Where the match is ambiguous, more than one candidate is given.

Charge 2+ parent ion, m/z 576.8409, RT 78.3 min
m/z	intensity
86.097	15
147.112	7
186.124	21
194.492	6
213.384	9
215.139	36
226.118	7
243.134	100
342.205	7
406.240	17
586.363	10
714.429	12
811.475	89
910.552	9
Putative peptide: LEVPQLQGLR
Match probability: 0.90
Mods: none
Calculated mass: 1151.6663 Da
Mass error: +0.9 ppm
Bond coverage: 4 of 9
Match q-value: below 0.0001
Stretches of unproven order: L1-E2, L6-R10
Peak annotations: {"imm L/I": 86.097, "a2": 215.139, "internal-PQ": 226.118, "b2": 243.134, "b3": 342.205, "y7 2+": 406.240, "y5": 586.363, "y6": 714.429, "y7": 811.475, "y8": 910.552}

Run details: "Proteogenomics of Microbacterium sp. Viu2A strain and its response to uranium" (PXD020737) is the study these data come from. This sample is of Microbacterium sp. origin. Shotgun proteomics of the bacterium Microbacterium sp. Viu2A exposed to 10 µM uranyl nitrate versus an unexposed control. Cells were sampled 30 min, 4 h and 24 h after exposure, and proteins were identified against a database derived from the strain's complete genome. Recorded for this sample: strain: Viu2A. Digestion protease: trypsin. What were the spectra measured on? Q Exactive HF.